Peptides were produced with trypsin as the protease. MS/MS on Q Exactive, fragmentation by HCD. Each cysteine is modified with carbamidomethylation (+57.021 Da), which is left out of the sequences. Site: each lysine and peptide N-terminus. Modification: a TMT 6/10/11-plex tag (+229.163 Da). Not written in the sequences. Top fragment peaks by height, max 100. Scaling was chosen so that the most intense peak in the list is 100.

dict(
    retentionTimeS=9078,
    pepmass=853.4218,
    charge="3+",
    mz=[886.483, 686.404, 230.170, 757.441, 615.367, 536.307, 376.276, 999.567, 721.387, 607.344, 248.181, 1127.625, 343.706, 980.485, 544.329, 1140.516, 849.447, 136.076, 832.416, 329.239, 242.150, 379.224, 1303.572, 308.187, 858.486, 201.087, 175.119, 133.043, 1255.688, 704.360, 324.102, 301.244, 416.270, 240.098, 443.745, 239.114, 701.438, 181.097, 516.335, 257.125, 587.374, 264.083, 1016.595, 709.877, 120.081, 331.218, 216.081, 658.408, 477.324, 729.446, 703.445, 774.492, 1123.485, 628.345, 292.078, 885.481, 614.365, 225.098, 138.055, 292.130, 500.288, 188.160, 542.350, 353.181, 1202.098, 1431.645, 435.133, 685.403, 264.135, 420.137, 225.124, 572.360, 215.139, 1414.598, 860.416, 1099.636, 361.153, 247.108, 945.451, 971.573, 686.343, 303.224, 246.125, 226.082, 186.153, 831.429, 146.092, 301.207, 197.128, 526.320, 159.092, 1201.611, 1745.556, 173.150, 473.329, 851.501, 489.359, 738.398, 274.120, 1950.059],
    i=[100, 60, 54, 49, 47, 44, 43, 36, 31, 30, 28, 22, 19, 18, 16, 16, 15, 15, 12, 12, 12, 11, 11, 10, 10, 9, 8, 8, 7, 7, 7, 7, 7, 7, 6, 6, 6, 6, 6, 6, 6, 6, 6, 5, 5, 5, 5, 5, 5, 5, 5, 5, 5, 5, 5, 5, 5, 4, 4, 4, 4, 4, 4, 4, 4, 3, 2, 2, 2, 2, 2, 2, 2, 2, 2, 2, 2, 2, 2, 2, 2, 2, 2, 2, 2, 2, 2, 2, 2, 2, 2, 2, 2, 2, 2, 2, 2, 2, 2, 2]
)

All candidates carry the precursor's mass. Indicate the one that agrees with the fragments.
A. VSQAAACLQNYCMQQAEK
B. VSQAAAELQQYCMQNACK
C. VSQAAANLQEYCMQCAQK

B, sequence VSQAAAELQQYCMQNACK. Matches (b and y ions) = 7 for A, 19 for B and 7 for C.

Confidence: 99%
Fragment ions: y1+ = 376.276, y2+ = 536.307, y3+ = 607.344, y4+ = 721.387, y5+ = 849.447, y6+ = 980.485, y7+ = 1140.516, y8+ = 1303.572, y9+ = 1431.645, b1+ = 329.239, b2+ = 416.270, b3+ = 544.329, b4+ = 615.367, b5+ = 686.404, b6+ = 757.441, b7+ = 886.483, b8+ = 999.567, b9+ = 1127.625, b10+ = 1255.688, y4-NH3+ = 704.360, y5-NH3+ = 832.416, y7-NH3+ = 1123.485, b3-H2O+ = 526.320, a1+ = 301.244, a3+ = 516.335, a4+ = 587.374, a5+ = 658.408, a6+ = 729.446, a7+ = 858.486, a8+ = 971.573, a9+ = 1099.636, internal AE = 201.087, internal LQ = 242.150, internal QQ = 257.125, internal CM-CO = 264.083, internal QY-CO = 264.135, internal CM = 292.078, internal QY = 292.130, internal YC = 324.102, internal CMQ = 420.137, Imm-C(cam) = 133.043, Imm-Y = 136.076, cleaved tag = 230.170